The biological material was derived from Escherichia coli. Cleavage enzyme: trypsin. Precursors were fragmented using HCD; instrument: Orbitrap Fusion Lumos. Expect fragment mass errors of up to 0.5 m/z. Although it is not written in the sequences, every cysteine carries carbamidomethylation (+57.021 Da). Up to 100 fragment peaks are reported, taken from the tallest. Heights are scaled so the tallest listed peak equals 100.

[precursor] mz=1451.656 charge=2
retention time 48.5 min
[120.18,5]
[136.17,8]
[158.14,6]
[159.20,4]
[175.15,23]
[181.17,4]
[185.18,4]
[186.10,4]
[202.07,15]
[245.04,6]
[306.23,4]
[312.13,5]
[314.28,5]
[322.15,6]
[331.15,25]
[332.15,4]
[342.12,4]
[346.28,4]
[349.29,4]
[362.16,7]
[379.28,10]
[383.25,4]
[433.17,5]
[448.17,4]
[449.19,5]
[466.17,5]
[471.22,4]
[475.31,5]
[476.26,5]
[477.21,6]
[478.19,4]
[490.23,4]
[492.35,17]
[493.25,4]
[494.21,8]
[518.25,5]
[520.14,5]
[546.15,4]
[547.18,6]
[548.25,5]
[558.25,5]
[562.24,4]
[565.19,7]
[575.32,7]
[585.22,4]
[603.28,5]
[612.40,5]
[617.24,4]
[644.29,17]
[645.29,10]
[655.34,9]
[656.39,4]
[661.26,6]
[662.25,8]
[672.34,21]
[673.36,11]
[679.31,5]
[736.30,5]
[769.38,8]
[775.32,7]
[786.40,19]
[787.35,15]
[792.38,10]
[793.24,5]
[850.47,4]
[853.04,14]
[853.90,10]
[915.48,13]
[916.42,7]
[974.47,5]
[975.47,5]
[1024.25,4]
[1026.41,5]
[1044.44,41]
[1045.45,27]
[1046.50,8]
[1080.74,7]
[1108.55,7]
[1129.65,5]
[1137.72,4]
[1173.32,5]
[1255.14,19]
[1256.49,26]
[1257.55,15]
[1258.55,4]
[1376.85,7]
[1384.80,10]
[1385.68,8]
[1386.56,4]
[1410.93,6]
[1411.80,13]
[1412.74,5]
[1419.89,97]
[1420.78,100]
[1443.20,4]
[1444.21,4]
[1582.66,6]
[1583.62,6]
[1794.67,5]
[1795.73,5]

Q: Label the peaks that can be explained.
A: {"b3": 331.15, "y1": 175.15, "y4": 492.35, "b2": 202.07, "y3": 379.28, "b7": 792.38, "b4": 494.21, "b6-NH3": 662.25, "immonium Y": 136.17, "b5": 565.19, "b7-NH3": 775.32, "y3-NH3": 362.16, "y9": 1108.55, "b14": 1582.66, "b14 M+1": 1583.62, "y1-NH3": 158.14, "y2": 322.15, "b5-H2O": 547.18, "b6-H2O": 661.26, "b4-NH3": 477.21, "y6": 736.30, "b7 M+1": 793.24, "y4-NH3": 475.31, "b6": 679.31, "a4": 466.17, "immonium F": 120.18, "b16": 1794.67, "b16 M+1": 1795.73, "y7": 850.47, "b2-NH3": 185.18, "y4 M+1": 493.25}

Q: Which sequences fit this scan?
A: SNEYANLVGGERYEPDEENPM[Oxidation]LGFR (prob. 0.99)

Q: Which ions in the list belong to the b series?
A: b2, b3, b4, b5, b6, b7, b14 and b16.

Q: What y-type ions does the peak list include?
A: y1, y2, y3, y4, y6, y7 and y9.

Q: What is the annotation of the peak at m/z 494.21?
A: The ion b4 accounts for m/z 494.21: the first 4 residues (SNEY), charge 1+.